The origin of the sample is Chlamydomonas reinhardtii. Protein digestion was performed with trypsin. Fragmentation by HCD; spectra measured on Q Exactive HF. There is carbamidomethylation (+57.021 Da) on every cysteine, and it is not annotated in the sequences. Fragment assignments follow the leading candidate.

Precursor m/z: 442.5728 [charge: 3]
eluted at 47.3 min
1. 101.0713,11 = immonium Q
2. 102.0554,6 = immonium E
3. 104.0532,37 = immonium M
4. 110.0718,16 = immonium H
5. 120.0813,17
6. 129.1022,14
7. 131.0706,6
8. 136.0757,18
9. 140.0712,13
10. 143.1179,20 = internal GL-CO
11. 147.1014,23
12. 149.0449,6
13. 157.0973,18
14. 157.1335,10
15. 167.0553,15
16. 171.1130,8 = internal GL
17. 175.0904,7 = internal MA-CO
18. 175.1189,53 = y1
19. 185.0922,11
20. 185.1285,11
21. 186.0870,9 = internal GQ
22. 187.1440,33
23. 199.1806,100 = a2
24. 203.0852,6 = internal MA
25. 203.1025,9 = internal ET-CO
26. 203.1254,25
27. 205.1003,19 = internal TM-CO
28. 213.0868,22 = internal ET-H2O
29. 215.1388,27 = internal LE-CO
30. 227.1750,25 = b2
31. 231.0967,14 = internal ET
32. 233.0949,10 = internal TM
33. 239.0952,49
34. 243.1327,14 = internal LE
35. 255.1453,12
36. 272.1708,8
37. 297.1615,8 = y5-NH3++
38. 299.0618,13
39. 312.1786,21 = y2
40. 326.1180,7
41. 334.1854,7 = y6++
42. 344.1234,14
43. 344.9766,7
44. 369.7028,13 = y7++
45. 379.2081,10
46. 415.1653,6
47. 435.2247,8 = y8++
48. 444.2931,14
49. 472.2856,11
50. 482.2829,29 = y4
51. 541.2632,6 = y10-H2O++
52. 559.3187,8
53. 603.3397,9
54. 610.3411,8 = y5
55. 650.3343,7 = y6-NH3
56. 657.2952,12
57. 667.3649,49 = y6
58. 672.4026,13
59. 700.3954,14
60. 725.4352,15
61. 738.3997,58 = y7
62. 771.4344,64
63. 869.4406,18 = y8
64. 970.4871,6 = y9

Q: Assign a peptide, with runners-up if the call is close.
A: LLETMAGQGLHR
Est. probability: 99%

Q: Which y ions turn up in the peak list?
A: y1, y2, y4, y5, y6, y7, y8 and y9.

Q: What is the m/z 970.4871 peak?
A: m/z: 970.4871 | Ion: y9 | Description: the last 9 residues (TMAGQGLHR), charge 1+

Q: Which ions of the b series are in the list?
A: b2.

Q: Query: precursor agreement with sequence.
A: Computed m/z 442.5713, giving +3.3 ppm error.